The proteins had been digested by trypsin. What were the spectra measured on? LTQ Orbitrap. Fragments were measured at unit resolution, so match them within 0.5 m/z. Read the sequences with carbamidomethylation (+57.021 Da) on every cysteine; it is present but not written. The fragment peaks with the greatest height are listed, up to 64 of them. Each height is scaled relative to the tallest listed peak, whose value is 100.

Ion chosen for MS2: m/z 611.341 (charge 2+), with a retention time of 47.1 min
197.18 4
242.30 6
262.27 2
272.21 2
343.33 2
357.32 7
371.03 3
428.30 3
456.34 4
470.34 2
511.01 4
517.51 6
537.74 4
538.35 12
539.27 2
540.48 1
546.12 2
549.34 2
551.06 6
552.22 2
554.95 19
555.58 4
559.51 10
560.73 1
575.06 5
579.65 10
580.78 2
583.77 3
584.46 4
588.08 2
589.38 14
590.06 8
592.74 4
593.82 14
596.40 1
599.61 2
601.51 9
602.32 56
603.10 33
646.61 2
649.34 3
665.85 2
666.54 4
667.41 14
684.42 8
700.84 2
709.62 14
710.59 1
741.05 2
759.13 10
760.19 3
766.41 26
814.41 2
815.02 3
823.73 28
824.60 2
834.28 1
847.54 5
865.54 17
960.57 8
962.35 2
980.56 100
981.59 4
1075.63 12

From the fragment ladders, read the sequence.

For precursor m/z 611.341 and charge 2+: neutral mass 1220.667 Da.

The y ladder begins at 19.018 (water plus a proton) and is read from the C-terminus:
y2 262.27: +243.25 = a mass that would fit D + K/Q, or E + N, or G + W, or R + S
y4 538.35: +276.08 = a mass that would fit E + F, or E + M(+15.99), or L/I + Y
y5 667.41: +129.06 = E
y6 766.41: +99.00 = V
y7 865.54: +99.13 = V
y8 980.56: +115.02 = D
Whole peptide (MH+) minus the last y ion: 241.11 = a mass that would fit K/Q + L/I

b series, N-terminal end first, starting from the mass of a proton (1.007):
b2 242.30: +241.29 = a mass that would fit K/Q + L/I
b4 456.34: +214.04 = a mass that would fit D + V, or L/I + T
b6 684.42: +228.08 = a mass that would fit D + L/I, or E + V, or M + P, or N + N
b8 960.57: +276.15 = a mass that would fit E + F, or E + M(+15.99), or L/I + Y
b9 1075.63: +115.06 = D
MH+ less water exceeds the last b ion by 128.03, corresponding to K/Q

Putting the steps together: [241.29]DVVE[276.15]D(K/Q). This is not a full sequence.

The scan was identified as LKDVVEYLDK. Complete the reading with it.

Gap 241.29 -> LK (241.179)
Gap 276.15 -> YL (276.147)
Whole peptide: calculated 1220.665 Da, measured 1220.667.

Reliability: secure
Annotated peaks: b2 242.30, y2 262.27, a4 428.30, b4 456.34, y4 538.35, y4 isotope 539.27, y9(2+) 554.95, precursor-18(2+) 602.32, y5-18 649.34, b6-18 666.54, y5 667.41, b6 684.42, y6 766.41, y7 865.54, b8 960.57, y8 980.56, y8 isotope 981.59, b9 1075.63